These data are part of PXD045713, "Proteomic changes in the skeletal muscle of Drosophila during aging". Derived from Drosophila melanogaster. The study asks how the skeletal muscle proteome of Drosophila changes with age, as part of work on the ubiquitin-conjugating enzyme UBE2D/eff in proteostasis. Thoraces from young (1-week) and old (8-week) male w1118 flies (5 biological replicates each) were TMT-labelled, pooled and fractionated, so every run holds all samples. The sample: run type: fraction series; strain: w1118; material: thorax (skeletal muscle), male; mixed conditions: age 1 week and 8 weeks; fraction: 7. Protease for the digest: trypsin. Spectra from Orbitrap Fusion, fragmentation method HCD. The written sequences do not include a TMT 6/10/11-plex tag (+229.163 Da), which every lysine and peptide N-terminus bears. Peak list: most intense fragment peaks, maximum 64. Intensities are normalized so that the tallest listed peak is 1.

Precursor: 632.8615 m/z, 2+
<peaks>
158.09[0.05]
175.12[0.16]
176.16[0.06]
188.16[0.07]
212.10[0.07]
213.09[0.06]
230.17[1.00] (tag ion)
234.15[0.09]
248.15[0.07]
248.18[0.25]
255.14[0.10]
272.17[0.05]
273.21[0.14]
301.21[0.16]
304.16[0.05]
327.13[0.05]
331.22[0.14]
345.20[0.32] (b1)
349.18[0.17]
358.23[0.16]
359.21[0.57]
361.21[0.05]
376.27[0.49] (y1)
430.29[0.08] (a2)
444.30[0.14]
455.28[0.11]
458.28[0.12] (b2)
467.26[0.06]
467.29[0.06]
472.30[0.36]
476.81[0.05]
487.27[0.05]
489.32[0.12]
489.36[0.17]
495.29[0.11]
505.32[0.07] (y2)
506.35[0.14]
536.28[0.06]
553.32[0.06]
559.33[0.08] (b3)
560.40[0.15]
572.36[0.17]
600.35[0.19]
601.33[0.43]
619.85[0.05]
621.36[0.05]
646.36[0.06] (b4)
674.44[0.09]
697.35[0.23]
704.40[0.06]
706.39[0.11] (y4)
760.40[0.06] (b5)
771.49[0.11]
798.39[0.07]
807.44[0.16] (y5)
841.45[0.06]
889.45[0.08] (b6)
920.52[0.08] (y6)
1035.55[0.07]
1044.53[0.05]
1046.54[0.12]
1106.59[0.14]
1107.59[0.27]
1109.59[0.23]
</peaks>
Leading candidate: DITSNEK
Est. probability: 99%
Next best: none close
Modified residues: only the fixed ones
Elemental formula: C48[13C]8H95N11[15N]2O19
Calculated mass: 1263.7076 Da
Bonds covered: 6 of 6
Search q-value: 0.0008
Organism: Drosophila melanogaster